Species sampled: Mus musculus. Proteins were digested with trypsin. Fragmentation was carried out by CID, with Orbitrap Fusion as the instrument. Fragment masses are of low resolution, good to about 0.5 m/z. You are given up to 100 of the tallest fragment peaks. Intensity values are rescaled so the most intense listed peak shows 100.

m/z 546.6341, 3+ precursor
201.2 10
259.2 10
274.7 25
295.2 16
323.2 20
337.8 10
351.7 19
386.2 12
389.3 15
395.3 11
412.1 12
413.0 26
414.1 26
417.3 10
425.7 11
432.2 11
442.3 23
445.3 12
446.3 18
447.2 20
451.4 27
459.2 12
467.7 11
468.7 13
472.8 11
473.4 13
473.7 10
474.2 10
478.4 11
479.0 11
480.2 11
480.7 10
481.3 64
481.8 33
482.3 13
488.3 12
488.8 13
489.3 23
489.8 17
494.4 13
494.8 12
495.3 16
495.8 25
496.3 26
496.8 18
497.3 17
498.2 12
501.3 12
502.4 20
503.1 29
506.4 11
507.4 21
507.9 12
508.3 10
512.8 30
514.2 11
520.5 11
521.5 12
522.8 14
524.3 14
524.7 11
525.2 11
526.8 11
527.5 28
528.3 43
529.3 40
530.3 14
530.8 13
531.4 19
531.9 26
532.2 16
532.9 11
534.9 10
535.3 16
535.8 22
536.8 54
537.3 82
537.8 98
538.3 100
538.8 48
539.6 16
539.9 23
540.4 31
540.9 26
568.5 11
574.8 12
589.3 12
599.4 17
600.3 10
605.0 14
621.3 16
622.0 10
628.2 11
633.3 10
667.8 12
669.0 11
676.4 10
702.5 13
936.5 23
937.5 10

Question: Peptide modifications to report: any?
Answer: Yes, it is modified: an iTRAQ 8-plex tag on the N-terminus and an iTRAQ 8-plex tag on K9.

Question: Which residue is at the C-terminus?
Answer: K (lysine).

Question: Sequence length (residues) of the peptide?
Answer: It has 9 residues.

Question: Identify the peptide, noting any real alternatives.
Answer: [iTRAQ8plex]-HFISGDEPK[iTRAQ8plex], probability 90%

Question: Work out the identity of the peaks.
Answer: 395.3: b4++ | 442.3: b1 | 451.4: y1 | 481.3: b6++ | 536.8: b7-H2O++ | 589.3: b2 | 702.5: b3 | 936.5: y6 | 937.5: y6 M+1

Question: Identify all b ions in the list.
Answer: b1, b2, b3, b4 and b6.

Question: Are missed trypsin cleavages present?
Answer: No missed cleavages.

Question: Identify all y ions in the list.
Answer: y1 and y6.